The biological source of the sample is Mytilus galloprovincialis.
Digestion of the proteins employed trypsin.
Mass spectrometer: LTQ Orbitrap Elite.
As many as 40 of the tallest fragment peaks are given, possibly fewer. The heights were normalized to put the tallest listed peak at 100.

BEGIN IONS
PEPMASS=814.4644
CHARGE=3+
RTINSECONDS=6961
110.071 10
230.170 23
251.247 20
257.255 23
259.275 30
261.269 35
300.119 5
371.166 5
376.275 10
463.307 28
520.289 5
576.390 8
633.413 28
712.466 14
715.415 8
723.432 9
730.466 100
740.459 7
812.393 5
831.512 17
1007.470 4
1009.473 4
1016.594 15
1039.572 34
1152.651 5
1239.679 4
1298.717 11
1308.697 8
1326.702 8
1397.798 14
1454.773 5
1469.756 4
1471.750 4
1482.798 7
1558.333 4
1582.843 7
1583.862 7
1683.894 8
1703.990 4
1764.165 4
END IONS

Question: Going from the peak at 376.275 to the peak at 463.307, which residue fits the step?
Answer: Delta = 87.032; match: serine (S) (residue mass 87.032).

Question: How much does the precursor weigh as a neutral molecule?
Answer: By the relation M = (m/z − 1.00728) × 3, M is 2440.371 Da.

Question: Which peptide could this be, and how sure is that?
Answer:
* (+229.16)-RAPSVPSDLSSVGQTPGLSK(+229.16)	99%

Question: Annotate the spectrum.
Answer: 230.170 [cleaved tag], 300.119 [internal PSD], 376.275 [y1], 463.307 [y2], 520.289 [b8(2+)], 576.390 [y3], 633.413 [y4], 712.466 [a5], 723.432 [b5-NH3], 730.466 [y5], 740.459 [b5], 831.512 [y6], 1016.594 [y8], 1039.572 [b8], 1152.651 [b9], 1239.679 [b10], 1308.697 [b11-H2O], 1482.798 [b13], 1683.894 [y15-H2O]

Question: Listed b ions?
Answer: b5, b8, b9, b10 and b13.

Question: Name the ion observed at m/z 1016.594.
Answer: m/z 1016.594 is identified as y8, representing the last 8 residues (GQTPGLSK), charge 1+.